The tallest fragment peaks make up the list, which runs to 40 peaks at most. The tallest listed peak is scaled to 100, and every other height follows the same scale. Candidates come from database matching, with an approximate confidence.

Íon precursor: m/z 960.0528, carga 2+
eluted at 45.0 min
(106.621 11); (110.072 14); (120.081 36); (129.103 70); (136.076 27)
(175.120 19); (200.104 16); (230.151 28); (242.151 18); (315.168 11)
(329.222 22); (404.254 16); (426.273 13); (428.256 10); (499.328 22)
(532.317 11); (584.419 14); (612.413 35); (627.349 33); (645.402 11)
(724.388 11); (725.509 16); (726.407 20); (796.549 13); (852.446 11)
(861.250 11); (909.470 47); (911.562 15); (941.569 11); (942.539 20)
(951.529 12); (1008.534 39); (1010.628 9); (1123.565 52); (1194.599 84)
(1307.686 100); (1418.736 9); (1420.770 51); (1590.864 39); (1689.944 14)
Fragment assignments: y1 +R 175.120, y6 724.388, y7 +Q 852.446, y8 +G 909.470, y9 +V 1008.534, y10 +D 1123.565, y11 +A 1194.599, y12 +L 1307.686, y13 +I 1420.770, y15 +GL 1590.864, y16 +V 1689.944, b2 +TK 230.151, b3 +V 329.222, b5 +GL 499.328, b6 +I 612.413, b9 +LAD 911.562, b10 +V 1010.628, a6 584.419, parent-NH3++ 951.529, internal QA 200.104, imm(F) 120.081
Best hit: TKVGLILADVGQAMFLSR
Confidence: 99%
Molecular formula: C86H147N23O24S
Matched intensity: 66%
Species: Nitratidesulfovibrio vulgaris
Neutral mass: 1918.091 Da

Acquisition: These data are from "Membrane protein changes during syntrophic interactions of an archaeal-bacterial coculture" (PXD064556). The study's record names Nitratidesulfovibrio vulgaris str. Hildenborough and Methanococcus maripaludis S2. Conditions of this sample: material: whole cells; medium: CCMA medium, anaerobic, 37 °C; time: stationary phase. The digestion used trypsin. The instrument in this experiment was Orbitrap Exploris 480; ions were fragmented by HCD.